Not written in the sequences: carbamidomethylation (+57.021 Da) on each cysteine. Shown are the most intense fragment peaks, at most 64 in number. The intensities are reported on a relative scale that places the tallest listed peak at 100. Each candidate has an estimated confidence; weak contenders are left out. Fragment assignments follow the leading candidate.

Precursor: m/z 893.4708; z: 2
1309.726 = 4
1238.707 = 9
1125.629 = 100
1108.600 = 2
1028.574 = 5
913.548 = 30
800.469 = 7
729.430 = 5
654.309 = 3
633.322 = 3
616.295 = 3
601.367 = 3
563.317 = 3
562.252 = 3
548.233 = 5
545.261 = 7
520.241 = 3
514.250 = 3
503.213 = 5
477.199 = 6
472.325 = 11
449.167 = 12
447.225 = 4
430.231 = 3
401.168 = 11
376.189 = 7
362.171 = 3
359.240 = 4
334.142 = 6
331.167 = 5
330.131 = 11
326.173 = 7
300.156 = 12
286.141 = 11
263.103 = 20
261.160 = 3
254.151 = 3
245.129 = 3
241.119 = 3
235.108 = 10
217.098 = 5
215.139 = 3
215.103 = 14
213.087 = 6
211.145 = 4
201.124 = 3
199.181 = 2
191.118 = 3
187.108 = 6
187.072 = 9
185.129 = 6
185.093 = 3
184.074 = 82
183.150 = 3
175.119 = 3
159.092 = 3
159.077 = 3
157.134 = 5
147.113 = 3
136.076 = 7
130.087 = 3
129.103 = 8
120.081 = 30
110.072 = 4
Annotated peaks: 359.240 y3, 472.325 y4, 601.367 y5, 729.430 y6, 800.469 y7, 913.548 y8, 1028.574 y9, 1125.629 y10, 563.317 y10^2, 1238.707 y11, 263.103 b2, 362.171 b3, 477.199 b4, 548.233 b5, 1108.600 y10-17, 235.108 a2, 520.241 a5, 157.134 int AL-28, 159.077 int DA-28, 183.150 int LP-28, 185.093 int PD-28, 185.129 int AL, 187.072 int DA, 187.108 int DV-28, 211.145 int LP, 213.087 int PD, 215.103 int DV, 286.141 int VDA, 300.156 int DAL, 326.173 int LPD, 330.131 int DVD, 401.168 int DVDA, 654.309 int PDLAQE, 120.081 imm. F
Peptide call: FDVDALPDLAQELGIR[+14.0157] [tentative, 50%]; alternatively FDVDALPDLAQE[+14.0157]LGIR [doubtful, 5%]
Localization is not certain.
Neutral mass: 1784.927 Da

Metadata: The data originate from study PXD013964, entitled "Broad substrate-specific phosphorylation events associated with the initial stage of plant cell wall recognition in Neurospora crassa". The analysed material came from Neurospora crassa. Sample conditions: strain: FGSC 2489; genotype: wild type; medium: Vogel's salts, pre-grown on 2% sucrose; treatment: cellobiose; dose: 0.5%; time: 2 minute. Digest: trypsin. Recorded on Q Exactive.